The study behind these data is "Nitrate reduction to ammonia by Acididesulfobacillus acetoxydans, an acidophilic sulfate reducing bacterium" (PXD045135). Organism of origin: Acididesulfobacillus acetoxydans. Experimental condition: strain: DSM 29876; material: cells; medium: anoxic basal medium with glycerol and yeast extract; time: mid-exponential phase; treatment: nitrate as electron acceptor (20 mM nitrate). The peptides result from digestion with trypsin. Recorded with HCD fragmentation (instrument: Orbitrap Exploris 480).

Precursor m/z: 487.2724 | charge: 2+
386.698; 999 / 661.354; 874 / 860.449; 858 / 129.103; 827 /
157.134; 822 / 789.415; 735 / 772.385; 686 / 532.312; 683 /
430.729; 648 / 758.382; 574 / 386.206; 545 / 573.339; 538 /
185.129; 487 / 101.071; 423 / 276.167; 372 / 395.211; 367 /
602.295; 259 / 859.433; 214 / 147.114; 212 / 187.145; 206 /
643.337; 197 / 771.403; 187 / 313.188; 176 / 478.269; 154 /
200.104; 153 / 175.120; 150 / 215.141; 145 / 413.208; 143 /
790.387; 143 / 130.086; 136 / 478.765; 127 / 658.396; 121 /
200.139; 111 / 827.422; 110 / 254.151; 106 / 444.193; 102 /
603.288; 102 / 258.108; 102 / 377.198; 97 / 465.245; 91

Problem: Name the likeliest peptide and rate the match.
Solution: LAQEGAKEK
How sure: 0.99
Also possible: -

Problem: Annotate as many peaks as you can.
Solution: 386.698 = y7-NH3²⁺, 661.354 = y6, 860.449 = y8, 129.103 = y1-H2O, 157.134 = a2, 789.415 = y7, 772.385 = y7-NH3, 532.312 = y5, 430.729 = y8²⁺, 386.206 = y7-H2O²⁺, 185.129 = b2, 101.071 = imm(Q), 395.211 = y7²⁺, 147.114 = y1, 643.337 = y6-H2O, 771.403 = y7-H2O, 313.188 = b3, 478.269 = precursor-H2O²⁺, 200.104 = internal AQ, 130.086 = y1-NH3, 200.139 = internal AK, 827.422 = b8, 258.108 = internal QE